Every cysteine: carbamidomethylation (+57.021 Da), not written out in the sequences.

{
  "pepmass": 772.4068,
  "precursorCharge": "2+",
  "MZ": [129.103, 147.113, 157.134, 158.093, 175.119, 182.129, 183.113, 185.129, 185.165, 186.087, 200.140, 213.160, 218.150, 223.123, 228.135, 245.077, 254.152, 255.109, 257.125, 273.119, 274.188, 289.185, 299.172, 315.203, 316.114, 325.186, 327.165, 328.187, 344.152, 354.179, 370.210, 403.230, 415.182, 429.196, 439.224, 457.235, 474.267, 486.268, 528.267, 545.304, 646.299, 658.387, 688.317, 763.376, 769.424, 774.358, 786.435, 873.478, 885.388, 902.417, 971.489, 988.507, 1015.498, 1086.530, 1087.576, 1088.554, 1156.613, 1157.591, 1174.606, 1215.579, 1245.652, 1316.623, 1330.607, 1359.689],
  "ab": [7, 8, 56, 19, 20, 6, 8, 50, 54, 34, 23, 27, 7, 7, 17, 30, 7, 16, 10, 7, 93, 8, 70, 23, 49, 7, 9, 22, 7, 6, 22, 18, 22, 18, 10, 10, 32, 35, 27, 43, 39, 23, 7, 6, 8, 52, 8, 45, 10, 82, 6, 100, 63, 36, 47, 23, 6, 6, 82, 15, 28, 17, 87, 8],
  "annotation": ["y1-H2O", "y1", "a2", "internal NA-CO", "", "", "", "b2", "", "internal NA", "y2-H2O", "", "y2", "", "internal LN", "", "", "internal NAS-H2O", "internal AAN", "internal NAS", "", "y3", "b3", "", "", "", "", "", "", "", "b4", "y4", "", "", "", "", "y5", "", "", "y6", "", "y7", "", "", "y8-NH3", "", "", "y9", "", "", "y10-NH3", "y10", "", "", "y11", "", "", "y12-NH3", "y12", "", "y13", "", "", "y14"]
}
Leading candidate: ALNASVDSQLAANAAK
P(correct): 99%
PTMs: none
Monoisotopic mass: 1542.8002 Da
Bonds covered: 13 of 15
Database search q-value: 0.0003
Species: Sordaria macrospora
Observed mass: 1542.799 Da
Order not shown by the fragments: A1-L2, S8-Q9

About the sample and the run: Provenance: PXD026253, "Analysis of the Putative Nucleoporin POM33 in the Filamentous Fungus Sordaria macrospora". This sample is of Sordaria macrospora origin. Conditions of this sample: material: mycelium; medium: biomalt maize medium (BMM), liquid; time: 3 days growth; extract: anti-TagRFP-T pulldown, in-gel tryptic digest. The protein sample was treated with trypsin for digestion. Data acquired on Q Exactive HF. Note that fragments of known charge are reported as if singly charged.